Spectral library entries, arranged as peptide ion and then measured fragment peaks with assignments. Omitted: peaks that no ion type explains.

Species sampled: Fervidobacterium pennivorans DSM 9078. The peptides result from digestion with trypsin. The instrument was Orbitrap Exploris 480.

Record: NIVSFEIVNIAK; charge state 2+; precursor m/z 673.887
120.081	14	Imm-F
129.102	17	y1-H2O
130.086	6	y1-NH3
147.113	11	y1
187.108	4	internal VS
200.139	100	a2
207.113	3	internal SF-CO
214.119	2	internal VN
215.139	3	internal EI-CO
218.150	5	y2
228.134	48	b2
235.108	3	internal SF
243.134	2	internal EI
249.123	4	internal FE-CO
277.120	3	internal FE
327.204	13	b3
331.235	3	y3
342.202	2	internal EIV
364.150	8	internal SFE
390.200	2	internal FEI
428.248	2	y4-NH3
445.277	9	y4
456.245	2	internal EIVN
463.217	4	internal VSFE
477.233	6	internal SFEI
544.350	7	y5
657.425	4	y6
786.470	6	y7
803.438	2	b7
902.492	4	b8
933.539	9	y8
1016.538	3	b9
1020.570	21	y9
1119.645	20	y10
Posterior probability: 99%

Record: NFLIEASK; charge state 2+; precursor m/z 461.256
120.081	100	Imm-F
129.102	28	y1-H2O
130.086	5	y1-NH3
147.113	10	y1
199.181	3	internal LI-CO
215.139	1	internal IE-CO
216.135	2	y2-H2O
227.176	3	internal LI
233.164	2	internal FL-CO
234.122	20	a2
234.146	3	y2
243.134	2	internal IE
245.092	2	b2-NH3
261.159	1	internal FL
262.119	5	b2
305.182	7	y3
356.219	2	internal LIE
375.204	3	b3
401.202	1	internal IEAS
416.212	3	y4-H2O
427.254	1	internal LIEA
434.223	8	y4
547.309	14	y5
660.394	12	y6
Posterior probability: 99%